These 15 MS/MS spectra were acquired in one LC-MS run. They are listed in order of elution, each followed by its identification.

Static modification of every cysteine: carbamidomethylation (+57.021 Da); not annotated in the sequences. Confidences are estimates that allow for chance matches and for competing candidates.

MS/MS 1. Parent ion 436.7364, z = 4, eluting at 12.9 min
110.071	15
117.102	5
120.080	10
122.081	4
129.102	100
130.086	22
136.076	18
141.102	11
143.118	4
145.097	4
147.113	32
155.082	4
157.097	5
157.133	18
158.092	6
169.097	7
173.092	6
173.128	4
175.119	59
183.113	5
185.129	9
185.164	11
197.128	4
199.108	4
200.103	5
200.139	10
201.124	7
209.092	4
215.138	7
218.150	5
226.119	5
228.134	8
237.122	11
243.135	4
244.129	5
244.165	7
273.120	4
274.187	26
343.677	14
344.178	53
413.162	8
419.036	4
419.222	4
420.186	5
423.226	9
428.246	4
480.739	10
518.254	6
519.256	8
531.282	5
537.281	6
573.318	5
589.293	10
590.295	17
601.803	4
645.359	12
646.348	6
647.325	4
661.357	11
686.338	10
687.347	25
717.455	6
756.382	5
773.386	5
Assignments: y1-H2O (129.102), y1-NH3 (130.086), y1 (147.113), y2-H2O (200.139), y2-NH3 (201.124), y2 (218.150), b2-H2O (226.119), b2 (244.129), y8++ (423.226), y9++ (480.739), y5 (531.282), y10++ (537.281), y11++ (601.803)
ID: DKAKVELDASRPDTAK - 90%

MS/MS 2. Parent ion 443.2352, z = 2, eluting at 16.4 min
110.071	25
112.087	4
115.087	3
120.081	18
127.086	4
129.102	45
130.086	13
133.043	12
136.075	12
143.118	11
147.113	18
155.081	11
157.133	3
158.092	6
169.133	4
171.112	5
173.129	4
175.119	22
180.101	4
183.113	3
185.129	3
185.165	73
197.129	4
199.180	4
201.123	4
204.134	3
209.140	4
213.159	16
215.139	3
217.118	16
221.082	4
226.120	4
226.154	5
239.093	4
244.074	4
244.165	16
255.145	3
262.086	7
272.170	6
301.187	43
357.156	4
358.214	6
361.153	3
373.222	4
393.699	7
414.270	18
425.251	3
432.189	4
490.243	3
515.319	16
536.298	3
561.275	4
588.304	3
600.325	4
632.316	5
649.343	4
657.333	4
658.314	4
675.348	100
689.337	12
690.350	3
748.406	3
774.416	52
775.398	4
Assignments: imm(R-NH3) (112.087), y1-NH3 (158.092), a2 (169.133), y1 (175.119), b2 (197.129), a3 (226.154), y2-NH3 (255.145), y2 (272.170), y8++ (393.699), y4 (490.243), y5 (561.275), y6 (632.316), y7 (689.337)
ID: VPGAASMPR - 90%

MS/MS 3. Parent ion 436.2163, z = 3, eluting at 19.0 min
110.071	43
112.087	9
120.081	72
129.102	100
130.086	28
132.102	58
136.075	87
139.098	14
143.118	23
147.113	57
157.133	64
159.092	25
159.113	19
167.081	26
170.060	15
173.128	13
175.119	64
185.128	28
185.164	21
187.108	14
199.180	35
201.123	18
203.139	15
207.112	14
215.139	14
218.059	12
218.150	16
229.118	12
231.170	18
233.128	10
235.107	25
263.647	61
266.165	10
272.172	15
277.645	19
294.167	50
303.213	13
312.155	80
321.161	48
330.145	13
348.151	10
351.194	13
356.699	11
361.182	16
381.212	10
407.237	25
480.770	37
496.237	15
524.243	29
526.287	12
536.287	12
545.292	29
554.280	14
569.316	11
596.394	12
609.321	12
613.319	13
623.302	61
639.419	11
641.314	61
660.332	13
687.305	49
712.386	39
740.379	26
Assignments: imm(R-NH3) (112.087), imm(F) (120.081), y1 (175.119), b2 (218.059), y2 (272.172), y8++ (407.237), y9++ (480.770), y10-H2O++ (536.287), y10++ (545.292), y5-NH3 (569.316)
ID: GCEFGAVTGRPR - 90%

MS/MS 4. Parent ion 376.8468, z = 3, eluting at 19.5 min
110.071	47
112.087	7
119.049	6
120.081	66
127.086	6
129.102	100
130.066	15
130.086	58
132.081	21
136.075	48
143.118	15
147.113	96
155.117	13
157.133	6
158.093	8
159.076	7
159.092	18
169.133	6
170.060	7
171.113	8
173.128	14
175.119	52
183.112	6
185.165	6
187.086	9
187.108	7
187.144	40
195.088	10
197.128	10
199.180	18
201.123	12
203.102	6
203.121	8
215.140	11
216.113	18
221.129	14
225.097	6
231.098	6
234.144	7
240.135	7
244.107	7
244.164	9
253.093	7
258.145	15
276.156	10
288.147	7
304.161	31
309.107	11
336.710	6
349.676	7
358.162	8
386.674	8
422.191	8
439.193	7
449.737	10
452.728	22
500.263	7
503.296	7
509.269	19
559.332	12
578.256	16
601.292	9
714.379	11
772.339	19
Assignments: imm(H) (110.071), y1-H2O (129.102), y2-NH3++ (130.066), y1-NH3 (130.086), a2 (143.118), y1 (147.113), imm(W) (159.092), b2 (171.113), y2-H2O (258.145), y2 (276.156), y6++ (358.162), y7++ (386.674), y5 (578.256), y7 (772.339)
ID: LGWGHGNMEK - 99%

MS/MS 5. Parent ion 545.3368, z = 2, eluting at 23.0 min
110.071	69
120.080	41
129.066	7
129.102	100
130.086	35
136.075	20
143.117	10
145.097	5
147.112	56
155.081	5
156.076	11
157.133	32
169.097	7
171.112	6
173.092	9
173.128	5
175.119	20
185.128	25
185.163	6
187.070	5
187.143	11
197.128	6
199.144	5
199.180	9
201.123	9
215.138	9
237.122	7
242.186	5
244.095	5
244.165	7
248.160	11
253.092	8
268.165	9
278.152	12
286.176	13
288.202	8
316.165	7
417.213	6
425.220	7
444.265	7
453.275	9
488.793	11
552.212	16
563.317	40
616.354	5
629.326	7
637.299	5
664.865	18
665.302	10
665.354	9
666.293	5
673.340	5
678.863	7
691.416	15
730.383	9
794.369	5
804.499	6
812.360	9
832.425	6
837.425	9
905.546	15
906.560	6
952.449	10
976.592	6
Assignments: imm(F) (120.080), y1-H2O (129.102), y1-NH3 (130.086), y1 (147.112), a2 (157.133), b2 (185.128), y2 (248.160), b3-H2O (268.165), b3 (286.176), int(PAF) (316.165), int(PAFT) (417.213), y8-H2O++ (444.265), y8++ (453.275), y9++ (488.793), y5 (563.317), y6 (691.416), y7 (804.499), y8 (905.546), y9 (976.592)
ID: LATLKPAFTK - 99%

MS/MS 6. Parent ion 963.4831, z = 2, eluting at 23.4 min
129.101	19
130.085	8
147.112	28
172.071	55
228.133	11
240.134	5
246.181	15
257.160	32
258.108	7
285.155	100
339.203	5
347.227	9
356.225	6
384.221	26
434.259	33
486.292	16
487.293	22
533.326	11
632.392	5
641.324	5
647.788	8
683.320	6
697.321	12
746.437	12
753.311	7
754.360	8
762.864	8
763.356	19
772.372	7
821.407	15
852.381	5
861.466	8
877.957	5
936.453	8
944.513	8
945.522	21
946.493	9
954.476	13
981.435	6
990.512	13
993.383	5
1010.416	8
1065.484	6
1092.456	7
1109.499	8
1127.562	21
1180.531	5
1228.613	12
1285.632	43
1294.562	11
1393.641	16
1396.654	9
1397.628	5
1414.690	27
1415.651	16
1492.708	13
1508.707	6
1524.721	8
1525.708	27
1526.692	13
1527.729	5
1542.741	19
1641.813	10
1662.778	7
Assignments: y1-H2O (129.101), y1-NH3 (130.085), y1 (147.112), b2 (172.071), int(NI) (228.133), y2 (246.181), a3 (257.160), int(QE) (258.108), b3 (285.155), y3 (347.227), b4 (384.221), y4 (434.259), y5 (533.326), y6 (632.392), b6 (641.324), b12++ (647.788), b13++ (697.321), y7 (746.437), y14-H2O++ (762.864), y14-NH3++ (763.356), y15++ (821.407), y8 (861.466), y16++ (877.957), b9 (936.453), prec-H2O++ (954.476), y9 (990.512), b10 (1065.484), y10 (1127.562), b11 (1180.531), y11 (1228.613), y12 (1285.632), b12 (1294.562), b13 (1393.641), y13-H2O (1396.654), y13-NH3 (1397.628), y13 (1414.690), b14 (1492.708), y14-H2O (1524.721), y14-NH3 (1525.708), y14 (1542.741), y15 (1641.813), b16-H2O (1662.778)
ID: GNIVQEGTHEDNVVSTVK - 99%

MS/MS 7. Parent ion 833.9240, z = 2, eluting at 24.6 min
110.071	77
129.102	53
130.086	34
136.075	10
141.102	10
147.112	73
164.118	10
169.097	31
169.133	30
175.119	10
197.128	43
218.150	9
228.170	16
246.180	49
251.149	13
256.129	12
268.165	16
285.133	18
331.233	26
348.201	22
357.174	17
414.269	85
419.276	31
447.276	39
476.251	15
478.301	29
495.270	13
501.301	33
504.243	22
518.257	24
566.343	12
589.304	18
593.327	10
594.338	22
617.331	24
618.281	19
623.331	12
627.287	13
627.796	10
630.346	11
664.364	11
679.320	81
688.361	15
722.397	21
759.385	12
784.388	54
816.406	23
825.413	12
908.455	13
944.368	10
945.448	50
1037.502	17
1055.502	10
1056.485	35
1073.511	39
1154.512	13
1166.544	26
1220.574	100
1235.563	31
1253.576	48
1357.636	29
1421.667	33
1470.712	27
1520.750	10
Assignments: imm(H) (110.071), y1-H2O (129.102), y1-NH3 (130.086), int(PA-CO) (141.102), y1 (147.112), int(PA) (169.097), a2 (169.133), b2 (197.128), y2-H2O (228.170), y2 (246.180), int(LH) (251.149), int(SPA) (256.129), int(PAV) (268.165), int(HF) (285.133), int(PLH) (348.201), y4 (414.269), int(PLHF) (495.270), y5 (501.301), a5 (566.343), b5 (594.338), b11-H2O++ (618.281), int(PLHFQ) (623.331), b11++ (627.287), y6 (630.346), y12++ (679.320), b6 (722.397), y7 (759.385), y14++ (784.388), prec-NH3++ (825.413), b8 (908.455), y9 (945.448), b9 (1037.502), y10-H2O (1055.502), y10-NH3 (1056.485), y10 (1073.511), b10 (1166.544), y11 (1220.574), b11-H2O (1235.563), b11 (1253.576), y12 (1357.636), b13 (1421.667), y13 (1470.712)
ID: VPLHFQGEEESPAVK - 99%

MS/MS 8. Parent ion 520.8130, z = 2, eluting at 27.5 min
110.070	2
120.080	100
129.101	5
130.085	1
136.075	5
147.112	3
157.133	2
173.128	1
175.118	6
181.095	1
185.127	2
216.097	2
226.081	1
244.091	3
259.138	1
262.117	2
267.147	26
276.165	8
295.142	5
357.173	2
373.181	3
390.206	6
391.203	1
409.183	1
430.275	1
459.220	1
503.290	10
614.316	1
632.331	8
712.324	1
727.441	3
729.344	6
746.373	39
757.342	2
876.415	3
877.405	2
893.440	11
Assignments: a2 (157.133), y1 (175.118), b2 (185.127), y4 (430.275), y7 (727.441)
ID: LAEPTVAALR - 90%

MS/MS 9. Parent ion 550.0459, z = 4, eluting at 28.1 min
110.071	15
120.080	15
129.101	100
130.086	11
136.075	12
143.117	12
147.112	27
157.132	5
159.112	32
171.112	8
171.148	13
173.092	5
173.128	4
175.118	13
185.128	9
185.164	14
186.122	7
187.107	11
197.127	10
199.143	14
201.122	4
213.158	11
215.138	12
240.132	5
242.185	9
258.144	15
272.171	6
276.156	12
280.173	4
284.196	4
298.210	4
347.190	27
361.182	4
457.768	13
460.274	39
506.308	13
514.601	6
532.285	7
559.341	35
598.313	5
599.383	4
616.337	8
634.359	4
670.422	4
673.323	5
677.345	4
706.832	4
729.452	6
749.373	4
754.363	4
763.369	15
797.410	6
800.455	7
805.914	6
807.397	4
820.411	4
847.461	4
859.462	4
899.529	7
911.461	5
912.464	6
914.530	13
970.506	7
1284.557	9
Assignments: imm(H) (110.071), imm(F) (120.080), y1-H2O (129.101), y1-NH3 (130.086), y1 (147.112), b2 (242.185), y2-H2O (258.144), y2 (276.156), y5++ (280.173), int(VLA) (284.196), y3 (347.190), y4 (460.274), y5 (559.341), b12++ (598.313), b14++ (677.345), y7 (729.452), b16-H2O++ (754.363), b16++ (763.369), b9 (970.506)
ID: LKGFATTNHPGATGDGLVLAEK - 99%

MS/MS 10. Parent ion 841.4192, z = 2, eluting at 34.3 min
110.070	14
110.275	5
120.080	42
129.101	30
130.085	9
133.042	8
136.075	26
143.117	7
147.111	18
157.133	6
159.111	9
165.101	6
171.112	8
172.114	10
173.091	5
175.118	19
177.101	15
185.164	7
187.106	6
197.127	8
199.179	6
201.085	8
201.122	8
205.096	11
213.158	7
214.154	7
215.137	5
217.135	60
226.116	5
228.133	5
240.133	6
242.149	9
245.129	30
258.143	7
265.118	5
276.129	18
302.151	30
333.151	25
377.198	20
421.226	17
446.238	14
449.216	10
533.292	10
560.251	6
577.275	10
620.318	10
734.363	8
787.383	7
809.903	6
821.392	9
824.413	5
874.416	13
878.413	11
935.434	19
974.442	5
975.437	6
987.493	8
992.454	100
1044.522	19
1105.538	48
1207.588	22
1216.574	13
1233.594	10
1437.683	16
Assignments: imm(F) (120.080), y1-H2O (129.101), y1-NH3 (130.085), int(IG-CO) (143.117), y1 (147.111), int(IG) (171.112), int(GF-CO) (177.101), int(VT) (201.122), int(GF) (205.096), int(QI-CO) (214.154), a2 (217.135), int(IGG) (228.133), int(QI) (242.149), b2 (245.129), y2-H2O (258.143), int(FQ) (276.129), b3 (302.151), int(GFQ) (333.151), y3 (377.198), int(IGFQ) (446.238), b4 (449.216), y5 (533.292), b5-NH3 (560.251), b5 (577.275), y6 (620.318), y7 (734.363), y8 (821.392), y9 (878.413), y10 (935.434), y11-H2O (974.442), y11-NH3 (975.437), y11 (992.454), y12 (1105.538), y13-NH3 (1216.574), y13 (1233.594), y15 (1437.683)
ID: MIGFQIGGGSNSGVTEK - 99%

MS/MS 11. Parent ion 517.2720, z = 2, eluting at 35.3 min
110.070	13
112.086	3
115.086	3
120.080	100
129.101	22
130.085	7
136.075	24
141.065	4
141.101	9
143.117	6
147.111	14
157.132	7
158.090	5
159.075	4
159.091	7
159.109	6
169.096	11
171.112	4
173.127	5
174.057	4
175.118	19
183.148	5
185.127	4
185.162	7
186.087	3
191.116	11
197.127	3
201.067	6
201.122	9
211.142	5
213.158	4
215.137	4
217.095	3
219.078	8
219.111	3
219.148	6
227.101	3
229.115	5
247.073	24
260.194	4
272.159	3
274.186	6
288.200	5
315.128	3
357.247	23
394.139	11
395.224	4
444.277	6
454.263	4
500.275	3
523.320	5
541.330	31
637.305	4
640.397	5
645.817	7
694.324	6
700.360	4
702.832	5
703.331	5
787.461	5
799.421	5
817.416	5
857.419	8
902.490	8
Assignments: imm(F) (120.080), y1-H2O (129.101), y1-NH3 (130.085), y1 (147.111), int(PL-CO) (183.148), int(VP) (197.127), int(PL) (211.142), a2 (219.078), b2 (247.073), y2 (260.194), y3 (357.247), b3 (394.139), int(PSPL) (395.224), y4 (444.277), y5-H2O (523.320), y5 (541.330), y6 (640.397), y7 (787.461), y8 (902.490)
ID: MDFVPSPLK - 99%

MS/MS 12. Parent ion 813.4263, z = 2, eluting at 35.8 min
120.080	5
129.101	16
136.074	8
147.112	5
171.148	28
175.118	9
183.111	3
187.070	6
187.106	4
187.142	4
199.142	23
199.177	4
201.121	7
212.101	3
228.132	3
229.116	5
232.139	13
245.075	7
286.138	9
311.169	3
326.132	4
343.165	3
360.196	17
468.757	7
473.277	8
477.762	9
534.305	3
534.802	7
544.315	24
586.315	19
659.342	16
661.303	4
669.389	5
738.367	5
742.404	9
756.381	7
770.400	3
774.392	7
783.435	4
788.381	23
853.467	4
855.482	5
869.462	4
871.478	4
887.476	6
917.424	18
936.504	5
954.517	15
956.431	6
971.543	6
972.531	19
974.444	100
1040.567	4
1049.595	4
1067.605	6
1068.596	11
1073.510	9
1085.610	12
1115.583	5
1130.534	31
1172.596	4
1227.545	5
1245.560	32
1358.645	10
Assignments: y1-H2O (129.101), y1 (147.112), a2 (201.121), b2 (229.116), b3-H2O (326.132), y5 (586.315), y7 (742.404), y8 (855.482), y10 (1040.567)
ID: EVDELNAIGVPNVEK - 90%

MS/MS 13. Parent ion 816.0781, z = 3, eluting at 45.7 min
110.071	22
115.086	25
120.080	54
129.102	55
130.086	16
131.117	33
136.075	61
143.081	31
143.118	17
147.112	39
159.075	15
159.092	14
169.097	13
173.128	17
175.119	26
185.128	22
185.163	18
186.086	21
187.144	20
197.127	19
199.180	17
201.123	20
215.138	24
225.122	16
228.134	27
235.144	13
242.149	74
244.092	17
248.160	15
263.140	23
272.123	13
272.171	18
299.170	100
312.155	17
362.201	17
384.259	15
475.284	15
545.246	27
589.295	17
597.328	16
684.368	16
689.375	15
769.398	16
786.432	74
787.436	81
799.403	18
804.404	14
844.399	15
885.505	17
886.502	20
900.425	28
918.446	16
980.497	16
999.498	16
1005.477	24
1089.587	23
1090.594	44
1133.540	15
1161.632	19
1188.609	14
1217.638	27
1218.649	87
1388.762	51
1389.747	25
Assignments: imm(H) (110.071), a2 (115.086), imm(F) (120.080), y1-H2O (129.102), y1-NH3 (130.086), b2 (143.081), y1 (147.112), y2 (248.160), b3 (272.123), y6 (689.375), y7 (804.404), y8 (918.446), y9 (1005.477), y11 (1133.540)
ID: AAEELIFHSITTGASNDIEQATK - 90%

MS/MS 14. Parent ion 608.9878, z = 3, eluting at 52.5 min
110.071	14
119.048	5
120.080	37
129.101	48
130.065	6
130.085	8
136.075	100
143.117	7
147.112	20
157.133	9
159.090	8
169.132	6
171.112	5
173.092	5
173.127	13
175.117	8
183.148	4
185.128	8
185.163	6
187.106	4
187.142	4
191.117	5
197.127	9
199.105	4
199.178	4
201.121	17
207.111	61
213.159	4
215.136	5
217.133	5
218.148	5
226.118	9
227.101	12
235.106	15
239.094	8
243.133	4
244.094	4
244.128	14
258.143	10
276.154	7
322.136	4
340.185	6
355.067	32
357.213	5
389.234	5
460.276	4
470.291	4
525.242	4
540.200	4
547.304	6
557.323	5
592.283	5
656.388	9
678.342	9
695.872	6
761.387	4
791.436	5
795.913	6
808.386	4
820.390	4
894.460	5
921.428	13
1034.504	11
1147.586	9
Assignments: y1-H2O (129.101), y2-NH3++ (130.065), y1-NH3 (130.085), imm(Y) (136.075), y1 (147.112), int(AI-CO) (157.133), int(SL-CO) (173.127), int(AI) (185.128), int(SL) (201.121), a2 (207.111), int(IE-CO) (215.136), b2 (235.106), int(IE) (243.133), int(DK) (244.128), y2-H2O (258.143), y2 (276.154), b3 (322.136), int(LDK) (357.213), y3 (389.234), y4 (460.276), int(LDKI) (470.291), y5 (547.304), b6 (678.342), y12++ (695.872), b7 (791.436), y14++ (795.913), y8 (921.428), y9 (1034.504), b10 (1147.586)
ID: AYSLDKIINEMSAIEK - 99%

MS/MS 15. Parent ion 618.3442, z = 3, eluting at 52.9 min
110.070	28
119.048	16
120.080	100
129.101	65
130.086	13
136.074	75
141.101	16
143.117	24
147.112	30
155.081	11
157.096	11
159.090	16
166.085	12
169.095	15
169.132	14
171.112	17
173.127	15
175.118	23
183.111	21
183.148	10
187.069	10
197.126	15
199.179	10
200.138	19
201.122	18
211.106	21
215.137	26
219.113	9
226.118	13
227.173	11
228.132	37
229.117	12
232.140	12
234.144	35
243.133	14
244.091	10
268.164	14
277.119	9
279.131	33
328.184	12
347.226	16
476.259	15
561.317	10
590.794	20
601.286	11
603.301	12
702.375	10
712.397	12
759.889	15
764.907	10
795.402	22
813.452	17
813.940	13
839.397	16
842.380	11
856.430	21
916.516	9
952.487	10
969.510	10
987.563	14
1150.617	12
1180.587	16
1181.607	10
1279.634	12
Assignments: imm(H) (110.070), y1-H2O (129.101), y1-NH3 (130.086), imm(Y) (136.074), y1 (147.112), a2 (200.138), b2-NH3 (211.106), y4-NH3++ (215.137), b2 (228.132), y2 (234.144), int(PGL) (268.164), int(IDV) (328.184), y3 (347.226), int(PGLAH) (476.259), y5 (561.317), y14++ (764.907), y15++ (813.452), y8 (916.516), y9 (987.563), y10 (1150.617)
ID: INPGLAHYAEIIDVLSK - 99%

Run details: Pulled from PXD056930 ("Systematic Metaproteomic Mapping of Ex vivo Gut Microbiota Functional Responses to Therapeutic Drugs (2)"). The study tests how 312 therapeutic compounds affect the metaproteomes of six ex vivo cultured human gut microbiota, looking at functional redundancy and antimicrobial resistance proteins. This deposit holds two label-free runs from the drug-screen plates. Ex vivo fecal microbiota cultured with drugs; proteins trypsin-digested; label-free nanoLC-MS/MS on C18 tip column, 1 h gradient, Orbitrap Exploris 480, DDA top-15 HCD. Conditions of this sample: organism: human gut metagenome; material: feces (ex vivo cultured gut microbiota). The peptides result from digestion with trypsin. The fragmentation method was HCD, and the measurements were made on Orbitrap Exploris 480.